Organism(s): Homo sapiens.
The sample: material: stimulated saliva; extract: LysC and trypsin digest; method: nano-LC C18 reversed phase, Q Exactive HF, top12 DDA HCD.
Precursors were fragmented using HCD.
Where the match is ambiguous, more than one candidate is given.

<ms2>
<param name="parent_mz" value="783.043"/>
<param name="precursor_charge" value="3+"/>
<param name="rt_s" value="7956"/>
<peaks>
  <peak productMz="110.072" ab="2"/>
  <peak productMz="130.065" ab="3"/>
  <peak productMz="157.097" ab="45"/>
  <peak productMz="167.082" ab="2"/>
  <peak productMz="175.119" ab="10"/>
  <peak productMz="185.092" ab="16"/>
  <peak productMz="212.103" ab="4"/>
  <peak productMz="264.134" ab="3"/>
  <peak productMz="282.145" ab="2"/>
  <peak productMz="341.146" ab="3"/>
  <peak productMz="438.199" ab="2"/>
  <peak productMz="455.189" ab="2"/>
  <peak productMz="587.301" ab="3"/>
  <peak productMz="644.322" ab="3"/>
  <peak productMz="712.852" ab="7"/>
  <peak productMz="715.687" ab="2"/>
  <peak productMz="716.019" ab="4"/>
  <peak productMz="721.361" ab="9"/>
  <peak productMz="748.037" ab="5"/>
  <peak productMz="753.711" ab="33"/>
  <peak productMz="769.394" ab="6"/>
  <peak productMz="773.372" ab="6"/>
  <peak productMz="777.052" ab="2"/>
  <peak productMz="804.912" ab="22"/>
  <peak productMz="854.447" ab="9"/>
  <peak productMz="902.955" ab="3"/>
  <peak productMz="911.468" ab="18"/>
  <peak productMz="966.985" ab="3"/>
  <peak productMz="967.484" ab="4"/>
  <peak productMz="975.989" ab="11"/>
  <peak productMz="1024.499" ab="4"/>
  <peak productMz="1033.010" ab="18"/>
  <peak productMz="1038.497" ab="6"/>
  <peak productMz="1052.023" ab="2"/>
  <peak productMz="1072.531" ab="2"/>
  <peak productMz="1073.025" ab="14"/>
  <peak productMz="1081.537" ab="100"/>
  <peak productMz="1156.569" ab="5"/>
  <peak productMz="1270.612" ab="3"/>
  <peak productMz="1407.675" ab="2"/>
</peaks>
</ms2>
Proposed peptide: SPPNENVAIHNPFRPWWER as its M+1 isotope [highly likely]
Mods: none; Formula: C108H152N32O28; Explained intensity: 94%; Measured neutral mass: 2346.107 Da (M+1 peak)
Explained peaks: immonium H at 110.072 | a2 at 157.097 | b2-18 at 167.082 | y1 at 175.119 | b2 at 185.092 | PN internal at 212.103 | b3-18 at 264.134 | b3 at 282.145 | PNE internal at 341.146 | PPNE internal at 438.199 | PNEN internal at 455.189 | y8^2+ at 587.301 | y9^2+ at 644.322 | y10^2+ at 712.852 | y17^3+ at 721.361 | y18^3+ at 753.711 | y11^2+ at 769.394 | y5 at 773.372 | precursor-17^3+ at 777.052 | y12^2+ at 804.912 | y13^2+ at 854.447 | y14-17^2+ at 902.955 | y14^2+ at 911.468 | y15-18^2+ at 966.985 | y15-17^2+ at 967.484 | y15^2+ at 975.989 | y16-17^2+ at 1024.499 | y16^2+ at 1033.010 | y17-18^2+ at 1072.531 | y17-17^2+ at 1073.025 | y17^2+ at 1081.537 | y8-17 at 1156.569 | b12 at 1270.612 | y10-17 at 1407.675